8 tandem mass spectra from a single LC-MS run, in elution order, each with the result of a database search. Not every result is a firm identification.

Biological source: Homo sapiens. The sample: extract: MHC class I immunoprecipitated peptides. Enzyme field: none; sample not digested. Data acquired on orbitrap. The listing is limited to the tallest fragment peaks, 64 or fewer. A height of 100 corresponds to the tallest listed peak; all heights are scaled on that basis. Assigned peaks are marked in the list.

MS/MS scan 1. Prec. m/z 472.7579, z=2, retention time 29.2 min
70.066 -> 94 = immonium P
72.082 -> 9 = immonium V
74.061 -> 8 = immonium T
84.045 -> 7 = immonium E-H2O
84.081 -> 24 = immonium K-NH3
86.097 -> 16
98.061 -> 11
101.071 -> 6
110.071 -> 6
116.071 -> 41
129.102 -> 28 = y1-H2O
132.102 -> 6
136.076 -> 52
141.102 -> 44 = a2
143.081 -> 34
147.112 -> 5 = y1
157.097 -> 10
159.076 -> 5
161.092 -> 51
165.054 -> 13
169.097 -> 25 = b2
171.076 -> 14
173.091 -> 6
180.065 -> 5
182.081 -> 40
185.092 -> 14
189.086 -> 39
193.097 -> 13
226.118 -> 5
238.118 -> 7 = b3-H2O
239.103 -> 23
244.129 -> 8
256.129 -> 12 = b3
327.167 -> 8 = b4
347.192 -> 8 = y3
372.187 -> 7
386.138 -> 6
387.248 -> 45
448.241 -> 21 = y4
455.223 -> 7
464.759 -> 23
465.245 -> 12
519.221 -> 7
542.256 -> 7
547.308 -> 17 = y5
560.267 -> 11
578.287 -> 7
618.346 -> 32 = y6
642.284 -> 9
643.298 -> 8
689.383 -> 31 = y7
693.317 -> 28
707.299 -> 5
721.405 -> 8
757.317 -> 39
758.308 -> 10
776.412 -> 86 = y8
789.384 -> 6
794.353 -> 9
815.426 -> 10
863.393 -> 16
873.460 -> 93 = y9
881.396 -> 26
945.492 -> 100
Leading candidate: APSAAVTAEK, probability 0.99

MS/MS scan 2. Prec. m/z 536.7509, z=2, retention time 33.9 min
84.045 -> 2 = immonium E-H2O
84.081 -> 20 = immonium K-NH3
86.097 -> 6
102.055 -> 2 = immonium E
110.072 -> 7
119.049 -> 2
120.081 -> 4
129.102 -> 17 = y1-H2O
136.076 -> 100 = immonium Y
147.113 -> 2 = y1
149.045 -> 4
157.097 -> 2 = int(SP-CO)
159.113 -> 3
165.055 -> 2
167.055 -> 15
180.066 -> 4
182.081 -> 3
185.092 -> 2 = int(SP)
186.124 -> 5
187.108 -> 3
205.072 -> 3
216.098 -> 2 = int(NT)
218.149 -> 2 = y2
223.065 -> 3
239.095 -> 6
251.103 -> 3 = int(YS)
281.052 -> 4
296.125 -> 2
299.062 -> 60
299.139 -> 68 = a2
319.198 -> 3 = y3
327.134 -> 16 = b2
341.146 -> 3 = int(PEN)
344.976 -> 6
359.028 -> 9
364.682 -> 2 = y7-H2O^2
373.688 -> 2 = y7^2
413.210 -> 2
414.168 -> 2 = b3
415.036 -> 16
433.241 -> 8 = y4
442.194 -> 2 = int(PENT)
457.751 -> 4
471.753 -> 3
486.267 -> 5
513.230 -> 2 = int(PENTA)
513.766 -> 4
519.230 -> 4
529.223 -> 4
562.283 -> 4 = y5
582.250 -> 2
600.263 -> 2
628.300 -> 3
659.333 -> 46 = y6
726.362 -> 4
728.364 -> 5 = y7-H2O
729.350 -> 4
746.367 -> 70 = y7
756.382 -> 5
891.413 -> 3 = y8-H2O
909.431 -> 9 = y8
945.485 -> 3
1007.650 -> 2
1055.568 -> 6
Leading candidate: YYSPENTAK, probability 0.99

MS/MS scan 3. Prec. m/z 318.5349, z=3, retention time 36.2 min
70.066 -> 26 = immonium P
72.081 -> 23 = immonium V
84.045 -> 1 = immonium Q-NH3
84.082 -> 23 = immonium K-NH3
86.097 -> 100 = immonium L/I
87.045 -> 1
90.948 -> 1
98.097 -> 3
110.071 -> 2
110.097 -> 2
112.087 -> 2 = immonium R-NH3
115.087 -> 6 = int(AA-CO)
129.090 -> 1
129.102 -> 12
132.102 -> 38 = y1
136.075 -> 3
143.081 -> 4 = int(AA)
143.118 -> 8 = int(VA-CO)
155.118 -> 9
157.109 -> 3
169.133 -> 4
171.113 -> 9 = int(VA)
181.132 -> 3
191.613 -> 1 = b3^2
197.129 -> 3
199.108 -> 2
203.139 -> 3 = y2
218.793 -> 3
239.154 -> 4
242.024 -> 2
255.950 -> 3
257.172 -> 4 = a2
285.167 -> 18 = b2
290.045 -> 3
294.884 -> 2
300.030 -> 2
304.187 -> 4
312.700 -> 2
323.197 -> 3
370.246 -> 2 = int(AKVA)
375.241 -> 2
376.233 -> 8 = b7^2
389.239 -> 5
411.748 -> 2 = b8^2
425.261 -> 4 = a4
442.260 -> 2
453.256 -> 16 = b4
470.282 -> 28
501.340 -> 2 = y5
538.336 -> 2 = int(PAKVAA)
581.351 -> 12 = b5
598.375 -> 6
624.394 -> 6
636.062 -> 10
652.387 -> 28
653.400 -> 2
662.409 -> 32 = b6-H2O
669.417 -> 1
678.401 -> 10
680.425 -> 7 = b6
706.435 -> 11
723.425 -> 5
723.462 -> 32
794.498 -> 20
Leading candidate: RQPAKVAAL, probability 0.99

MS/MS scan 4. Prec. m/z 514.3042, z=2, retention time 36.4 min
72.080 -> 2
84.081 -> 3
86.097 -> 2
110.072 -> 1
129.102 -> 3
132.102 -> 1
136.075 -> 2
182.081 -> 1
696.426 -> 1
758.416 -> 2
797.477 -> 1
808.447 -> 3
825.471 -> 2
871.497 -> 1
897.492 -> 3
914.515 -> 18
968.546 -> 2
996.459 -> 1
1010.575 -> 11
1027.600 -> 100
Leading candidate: no reliable match

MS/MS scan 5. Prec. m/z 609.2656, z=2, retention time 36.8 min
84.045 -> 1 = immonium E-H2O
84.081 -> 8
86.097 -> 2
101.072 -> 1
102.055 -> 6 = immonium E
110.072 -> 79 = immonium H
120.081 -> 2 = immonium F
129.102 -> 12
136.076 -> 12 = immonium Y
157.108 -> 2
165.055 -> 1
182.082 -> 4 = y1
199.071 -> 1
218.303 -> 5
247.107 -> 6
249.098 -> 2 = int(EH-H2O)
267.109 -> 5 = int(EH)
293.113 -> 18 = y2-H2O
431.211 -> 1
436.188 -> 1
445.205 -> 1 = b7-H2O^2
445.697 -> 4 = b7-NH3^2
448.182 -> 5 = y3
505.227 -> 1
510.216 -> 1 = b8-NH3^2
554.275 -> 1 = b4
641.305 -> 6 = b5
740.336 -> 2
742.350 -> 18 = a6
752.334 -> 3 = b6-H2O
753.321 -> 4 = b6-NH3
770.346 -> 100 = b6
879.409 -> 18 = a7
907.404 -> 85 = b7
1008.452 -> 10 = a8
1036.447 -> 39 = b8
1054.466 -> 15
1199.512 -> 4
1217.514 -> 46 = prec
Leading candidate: RFYSSEHEY, probability 0.99

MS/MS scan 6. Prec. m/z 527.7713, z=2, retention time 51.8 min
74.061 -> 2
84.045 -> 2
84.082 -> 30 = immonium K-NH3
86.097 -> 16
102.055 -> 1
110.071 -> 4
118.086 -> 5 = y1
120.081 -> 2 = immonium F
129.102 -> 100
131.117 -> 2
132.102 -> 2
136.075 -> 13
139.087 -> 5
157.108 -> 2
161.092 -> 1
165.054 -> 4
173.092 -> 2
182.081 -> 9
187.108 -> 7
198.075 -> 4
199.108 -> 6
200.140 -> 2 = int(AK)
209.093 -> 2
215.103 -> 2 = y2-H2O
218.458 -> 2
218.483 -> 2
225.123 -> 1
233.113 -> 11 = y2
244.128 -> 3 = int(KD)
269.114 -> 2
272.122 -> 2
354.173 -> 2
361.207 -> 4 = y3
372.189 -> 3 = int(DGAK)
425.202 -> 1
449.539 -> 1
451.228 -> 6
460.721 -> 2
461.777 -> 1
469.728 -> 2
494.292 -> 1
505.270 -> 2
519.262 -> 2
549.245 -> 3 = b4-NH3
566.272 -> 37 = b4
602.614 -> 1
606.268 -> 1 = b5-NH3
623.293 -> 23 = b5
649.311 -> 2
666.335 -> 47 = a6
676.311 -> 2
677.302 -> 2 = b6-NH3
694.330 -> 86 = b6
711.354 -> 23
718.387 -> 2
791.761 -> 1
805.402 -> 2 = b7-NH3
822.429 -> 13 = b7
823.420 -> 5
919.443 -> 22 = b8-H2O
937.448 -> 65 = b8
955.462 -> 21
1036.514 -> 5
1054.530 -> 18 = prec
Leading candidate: RFFDGAKDV, probability 0.99

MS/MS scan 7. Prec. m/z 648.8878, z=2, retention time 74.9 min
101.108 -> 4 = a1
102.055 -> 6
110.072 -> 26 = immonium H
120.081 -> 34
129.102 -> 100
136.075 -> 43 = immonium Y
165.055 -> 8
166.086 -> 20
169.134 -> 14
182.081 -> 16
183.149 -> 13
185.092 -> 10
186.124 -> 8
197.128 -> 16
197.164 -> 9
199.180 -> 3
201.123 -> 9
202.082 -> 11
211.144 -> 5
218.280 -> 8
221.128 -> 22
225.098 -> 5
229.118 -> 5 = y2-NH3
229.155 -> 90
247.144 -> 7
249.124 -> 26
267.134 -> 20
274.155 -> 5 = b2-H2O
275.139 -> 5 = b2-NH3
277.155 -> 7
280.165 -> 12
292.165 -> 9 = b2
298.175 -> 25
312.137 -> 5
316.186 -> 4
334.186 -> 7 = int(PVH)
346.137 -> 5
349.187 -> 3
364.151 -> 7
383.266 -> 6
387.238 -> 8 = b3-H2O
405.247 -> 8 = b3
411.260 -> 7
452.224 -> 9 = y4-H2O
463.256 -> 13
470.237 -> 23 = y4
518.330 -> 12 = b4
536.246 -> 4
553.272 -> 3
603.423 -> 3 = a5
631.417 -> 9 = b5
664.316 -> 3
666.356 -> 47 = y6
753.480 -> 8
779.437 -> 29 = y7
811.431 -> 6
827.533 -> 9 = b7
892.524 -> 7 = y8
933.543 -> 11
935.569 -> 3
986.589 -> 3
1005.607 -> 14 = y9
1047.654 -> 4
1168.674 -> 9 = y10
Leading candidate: KYLILPVHSNI, probability 0.99

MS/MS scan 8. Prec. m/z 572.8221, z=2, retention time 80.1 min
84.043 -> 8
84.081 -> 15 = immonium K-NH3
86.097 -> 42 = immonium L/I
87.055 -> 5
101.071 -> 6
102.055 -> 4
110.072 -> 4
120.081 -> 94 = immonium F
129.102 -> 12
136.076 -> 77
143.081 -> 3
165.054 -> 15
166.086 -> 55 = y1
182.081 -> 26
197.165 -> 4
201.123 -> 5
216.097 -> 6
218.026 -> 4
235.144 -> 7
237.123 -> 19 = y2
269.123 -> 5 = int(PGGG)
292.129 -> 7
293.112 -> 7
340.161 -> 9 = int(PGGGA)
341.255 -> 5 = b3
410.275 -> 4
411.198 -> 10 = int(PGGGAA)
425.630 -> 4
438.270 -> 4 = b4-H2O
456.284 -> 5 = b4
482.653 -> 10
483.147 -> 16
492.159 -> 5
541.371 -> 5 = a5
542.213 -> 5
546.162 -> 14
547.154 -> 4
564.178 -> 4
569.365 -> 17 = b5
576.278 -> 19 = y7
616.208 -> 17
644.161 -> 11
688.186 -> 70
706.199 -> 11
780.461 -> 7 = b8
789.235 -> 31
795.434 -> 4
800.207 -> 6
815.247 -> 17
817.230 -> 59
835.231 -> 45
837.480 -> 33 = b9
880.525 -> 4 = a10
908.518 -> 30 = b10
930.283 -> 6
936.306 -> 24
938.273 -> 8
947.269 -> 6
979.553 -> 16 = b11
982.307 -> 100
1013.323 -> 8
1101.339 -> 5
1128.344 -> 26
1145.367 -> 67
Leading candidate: KVIDLPGGGAAF, probability 0.99